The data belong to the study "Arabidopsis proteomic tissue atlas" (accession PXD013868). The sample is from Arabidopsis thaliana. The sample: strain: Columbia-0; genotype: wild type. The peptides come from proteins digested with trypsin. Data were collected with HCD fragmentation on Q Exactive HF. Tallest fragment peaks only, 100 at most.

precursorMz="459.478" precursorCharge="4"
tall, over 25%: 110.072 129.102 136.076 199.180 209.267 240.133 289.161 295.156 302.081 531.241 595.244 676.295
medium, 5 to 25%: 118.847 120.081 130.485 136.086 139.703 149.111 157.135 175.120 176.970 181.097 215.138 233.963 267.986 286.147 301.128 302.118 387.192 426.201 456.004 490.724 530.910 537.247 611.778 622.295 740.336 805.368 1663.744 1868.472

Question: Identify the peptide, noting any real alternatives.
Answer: LIEKENQEFDERER (high, 99%)

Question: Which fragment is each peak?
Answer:
175.120  y1
295.156  y4^2+
426.201  y6^2+
490.724  y7^2+
611.778  y9^2+
676.295  y10^2+
740.336  y11^2+
286.147  y2-H2O
199.180  a2
120.081  imm. F

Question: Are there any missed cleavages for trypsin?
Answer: 2: after K4 and R12.

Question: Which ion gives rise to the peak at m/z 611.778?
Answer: m/z 611.778 = y9^2+; the last 9 residues (NQEFDERER), charge 2+.

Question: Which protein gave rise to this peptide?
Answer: ISWI chromatin-remodeling complex ATPase CHR17 (CHR17, F4JY24), residues 1009 to 1022 (other genes whose proteins hold it: 6).